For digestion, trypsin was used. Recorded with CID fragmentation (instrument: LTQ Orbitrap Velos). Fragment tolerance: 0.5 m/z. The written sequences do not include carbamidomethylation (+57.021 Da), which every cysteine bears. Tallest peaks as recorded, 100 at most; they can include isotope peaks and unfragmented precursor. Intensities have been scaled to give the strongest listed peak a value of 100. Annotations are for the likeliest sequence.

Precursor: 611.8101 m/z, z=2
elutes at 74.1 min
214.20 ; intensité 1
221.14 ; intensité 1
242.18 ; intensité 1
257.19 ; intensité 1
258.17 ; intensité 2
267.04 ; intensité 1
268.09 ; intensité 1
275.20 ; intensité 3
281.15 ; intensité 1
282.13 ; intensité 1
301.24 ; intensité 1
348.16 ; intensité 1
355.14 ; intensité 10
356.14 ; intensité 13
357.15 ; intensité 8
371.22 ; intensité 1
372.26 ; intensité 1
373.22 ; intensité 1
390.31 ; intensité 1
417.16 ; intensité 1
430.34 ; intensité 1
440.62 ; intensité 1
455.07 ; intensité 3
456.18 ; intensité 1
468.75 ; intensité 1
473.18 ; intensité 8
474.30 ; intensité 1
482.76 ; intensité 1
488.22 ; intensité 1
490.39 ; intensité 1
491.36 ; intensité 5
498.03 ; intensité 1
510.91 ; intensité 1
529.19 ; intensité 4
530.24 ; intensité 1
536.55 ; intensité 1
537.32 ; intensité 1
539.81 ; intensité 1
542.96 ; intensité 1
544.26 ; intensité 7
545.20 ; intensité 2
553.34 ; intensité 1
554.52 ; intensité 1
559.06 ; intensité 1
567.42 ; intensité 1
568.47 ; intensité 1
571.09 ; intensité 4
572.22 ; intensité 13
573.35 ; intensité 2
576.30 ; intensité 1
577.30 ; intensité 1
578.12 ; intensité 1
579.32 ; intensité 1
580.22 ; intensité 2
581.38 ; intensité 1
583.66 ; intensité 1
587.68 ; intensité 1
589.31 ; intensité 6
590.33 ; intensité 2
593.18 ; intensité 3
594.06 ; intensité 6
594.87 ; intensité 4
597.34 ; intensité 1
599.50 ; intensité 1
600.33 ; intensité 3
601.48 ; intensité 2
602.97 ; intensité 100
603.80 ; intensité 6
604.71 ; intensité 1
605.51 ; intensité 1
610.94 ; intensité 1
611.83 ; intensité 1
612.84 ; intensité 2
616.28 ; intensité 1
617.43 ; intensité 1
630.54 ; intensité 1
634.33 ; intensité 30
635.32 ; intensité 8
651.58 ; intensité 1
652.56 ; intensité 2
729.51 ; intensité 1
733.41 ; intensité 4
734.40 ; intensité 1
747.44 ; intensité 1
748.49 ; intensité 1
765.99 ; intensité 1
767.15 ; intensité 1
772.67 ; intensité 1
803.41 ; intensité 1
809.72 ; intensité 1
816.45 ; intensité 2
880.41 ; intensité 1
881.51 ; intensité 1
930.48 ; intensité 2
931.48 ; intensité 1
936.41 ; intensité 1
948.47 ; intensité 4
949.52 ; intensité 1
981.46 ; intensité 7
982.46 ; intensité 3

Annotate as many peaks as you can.
275.20 = y2 +QK; 634.33 = y5 +PFD; 733.41 = y6 +V; 981.46 = y8 +TM[Oxidation]; 491.36 = y8++; 589.31 = b5; 948.47 = b8 +PFD; 473.18 = b4-NH3; 572.22 = b5-NH3; 602.97 = precursor-H2O++; 474.30 = b4-NH3 13C; 573.35 = b5-NH3 13C; 590.33 = b5 13C; 635.32 = y5 13C; 734.40 = y6 13C; 949.52 = b8 13C; 982.46 = y8 13C

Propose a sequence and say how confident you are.
QITM[Oxidation]VPFDQK [confident, 99%]

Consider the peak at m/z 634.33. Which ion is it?
At m/z 634.33: y5, corresponding to the last 5 residues (PFDQK), charge 1+.

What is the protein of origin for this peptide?
Rho GTPase-activating protein 26 (Arhgap26, Q6ZQ82), residues 297 to 306.

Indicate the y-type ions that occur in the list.
y2, y5, y6 and y8.